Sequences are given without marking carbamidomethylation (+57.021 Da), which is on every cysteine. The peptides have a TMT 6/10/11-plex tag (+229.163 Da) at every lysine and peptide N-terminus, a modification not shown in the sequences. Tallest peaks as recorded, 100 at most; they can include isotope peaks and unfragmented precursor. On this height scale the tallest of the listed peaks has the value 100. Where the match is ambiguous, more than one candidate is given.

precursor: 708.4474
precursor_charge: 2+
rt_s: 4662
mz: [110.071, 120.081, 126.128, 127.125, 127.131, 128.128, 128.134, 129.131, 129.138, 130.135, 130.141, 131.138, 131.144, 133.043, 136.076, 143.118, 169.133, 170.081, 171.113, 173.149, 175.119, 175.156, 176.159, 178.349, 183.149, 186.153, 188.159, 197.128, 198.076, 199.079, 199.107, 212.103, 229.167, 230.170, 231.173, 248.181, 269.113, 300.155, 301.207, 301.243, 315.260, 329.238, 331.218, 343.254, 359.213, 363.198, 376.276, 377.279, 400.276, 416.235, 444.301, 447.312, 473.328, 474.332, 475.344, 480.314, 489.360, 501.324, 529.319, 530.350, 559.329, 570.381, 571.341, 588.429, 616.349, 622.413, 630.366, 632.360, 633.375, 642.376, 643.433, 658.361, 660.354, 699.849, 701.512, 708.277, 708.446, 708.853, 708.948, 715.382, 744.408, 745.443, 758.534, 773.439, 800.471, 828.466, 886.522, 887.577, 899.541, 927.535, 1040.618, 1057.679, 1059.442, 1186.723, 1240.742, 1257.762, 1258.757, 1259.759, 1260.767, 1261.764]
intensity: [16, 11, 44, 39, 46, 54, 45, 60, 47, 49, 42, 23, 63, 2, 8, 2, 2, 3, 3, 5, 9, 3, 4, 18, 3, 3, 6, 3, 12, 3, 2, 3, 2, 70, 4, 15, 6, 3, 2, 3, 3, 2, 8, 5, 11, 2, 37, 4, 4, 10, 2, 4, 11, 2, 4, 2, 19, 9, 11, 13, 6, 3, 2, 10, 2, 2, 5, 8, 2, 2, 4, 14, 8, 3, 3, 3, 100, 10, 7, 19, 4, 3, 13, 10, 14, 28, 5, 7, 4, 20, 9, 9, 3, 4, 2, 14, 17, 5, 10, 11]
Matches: {"EGLEGLVLK": 0.99}
Mods: only the fixed ones
Chemical formula: C59[13C]8H116N12[15N]2O18
Monoisotopic mass: 1414.8801 Da
Bonds covered: 8 of 8
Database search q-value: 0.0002
Fragment matches:
376.276 y1+ +K
489.360 y2+ +L
588.429 y3+ +V
701.512 y4+ +L
758.534 y5+ +G
887.577 y6+ +E
1057.679 y8+ +GL
359.213 b1+ +E
416.235 b2+ +G
529.319 b3+ +L
658.361 b4+ +E
715.382 b5+ +G
828.466 b6+ +L
927.535 b7+ +V
1040.618 b8+ +L
331.218 a1+
501.324 a3+
630.366 a4+
800.471 a6+
899.541 a7+
708.446 parent++
300.155 int GLE
230.170 whole tag
126.128 reporter
127.125 reporter
127.131 reporter
128.128 reporter
128.134 reporter
129.131 reporter
129.138 reporter
130.135 reporter
130.141 reporter
131.138 reporter
131.144 reporter
231.173 whole tag iso1
377.279 y1+ iso1
708.948 parent++ iso1

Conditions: The study covers Homo sapiens and Mus musculus. Experimental condition: material: patient-derived xenograft tumor; clinical group: ER-positive breast cancer; fraction: 05. Enzyme: trypsin. These are HCD spectra acquired on LTQ Orbitrap.